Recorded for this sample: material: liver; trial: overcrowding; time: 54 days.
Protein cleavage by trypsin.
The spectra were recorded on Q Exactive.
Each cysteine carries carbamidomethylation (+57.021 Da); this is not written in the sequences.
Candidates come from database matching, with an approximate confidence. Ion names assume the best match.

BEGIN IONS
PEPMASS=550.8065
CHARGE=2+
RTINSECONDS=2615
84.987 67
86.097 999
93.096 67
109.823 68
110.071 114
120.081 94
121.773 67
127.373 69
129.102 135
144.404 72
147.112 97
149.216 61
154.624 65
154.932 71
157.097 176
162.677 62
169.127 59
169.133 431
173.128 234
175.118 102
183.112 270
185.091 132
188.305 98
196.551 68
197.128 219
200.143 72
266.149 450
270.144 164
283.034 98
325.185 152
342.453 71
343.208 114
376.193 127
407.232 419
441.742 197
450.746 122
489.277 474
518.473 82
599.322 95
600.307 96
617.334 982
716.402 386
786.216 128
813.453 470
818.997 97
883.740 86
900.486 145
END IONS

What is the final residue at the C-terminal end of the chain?
Arginine, written R.

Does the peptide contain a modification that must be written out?
No, there is none to report.

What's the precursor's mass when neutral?
The calculation (m/z − 1.00728) × 2 returns 1099.598 Da.

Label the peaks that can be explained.
m/z 86.097: Imm-L/I
m/z 157.097: int. SP-CO
m/z 169.133: int. PV-CO
m/z 173.128: a2
m/z 175.118: y1
m/z 183.112: b2-H2O
m/z 185.091: int. SP
m/z 197.128: int. PV
m/z 270.144: b3-H2O
m/z 325.185: int. PVQ
m/z 376.193: y3
m/z 407.232: y7^2
m/z 441.742: y8-H2O^2
m/z 450.746: y8^2
m/z 489.277: y4
m/z 599.322: y5-H2O
m/z 600.307: y5-NH3
m/z 617.334: y5
m/z 716.402: y6
m/z 813.453: y7
m/z 900.486: y8

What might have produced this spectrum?
1. LSSPVQINSR [near certain]

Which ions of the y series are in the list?
y1, y3, y4, y5, y6, y7 and y8.

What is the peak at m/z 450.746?
At m/z 450.746: y8^2, corresponding to the last 8 residues (SPVQINSR), charge 2+.